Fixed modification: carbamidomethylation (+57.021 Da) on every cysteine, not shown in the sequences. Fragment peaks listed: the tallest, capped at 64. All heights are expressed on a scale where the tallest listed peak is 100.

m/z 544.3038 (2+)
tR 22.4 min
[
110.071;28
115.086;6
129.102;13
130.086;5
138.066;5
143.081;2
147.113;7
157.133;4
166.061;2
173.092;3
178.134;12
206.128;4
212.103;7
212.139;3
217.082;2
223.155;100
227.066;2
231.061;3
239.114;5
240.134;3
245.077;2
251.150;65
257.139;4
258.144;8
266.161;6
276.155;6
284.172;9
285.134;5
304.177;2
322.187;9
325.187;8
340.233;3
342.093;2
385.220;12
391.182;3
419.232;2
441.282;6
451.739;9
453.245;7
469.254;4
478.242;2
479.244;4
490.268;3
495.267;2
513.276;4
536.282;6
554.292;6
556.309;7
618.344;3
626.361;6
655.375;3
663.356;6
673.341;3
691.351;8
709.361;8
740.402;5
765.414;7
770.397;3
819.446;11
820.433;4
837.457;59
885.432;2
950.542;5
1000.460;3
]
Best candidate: HLPNLQTHK (prob. 99%)
Modified residues: none
Elemental formula: C48H78N16O13
Calculated monoisotopic mass: 1086.5934 Da
Precursor error: -0.3 ppm
Intensity explained: 69%
Order not shown by the fragments: none
Labelled peaks: 110.071 H immonium, 129.102 y1-H2O, 130.086 y1-NH3, 147.113 y1, 212.103 PN internal, 223.155 a2, 239.114 TH internal, 251.150 b2, 257.139 y4^2+, 266.161 y2-H2O, 284.172 y2, 325.187 LPN internal, 385.220 y3, 419.232 y7^2+, 453.245 PNLQ internal, 495.267 y4-H2O, 513.276 y4, 554.292 PNLQT internal, 626.361 y5, 691.351 PNLQTH internal, 740.402 y6, 819.446 y7-H2O, 820.433 y7-NH3, 837.457 y7, 950.542 y8

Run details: The sample was taken from Homo sapiens. Sample details: clinical group: histologically normal; time: adult; material: B cells; extract: basic reversed-phase peptide fractionation; method: basic reversed-phase fractionation, LTQ Orbitrap Elite; fraction: 07. Proteolytic enzyme: trypsin. The technique used to fragment the peptides was HCD.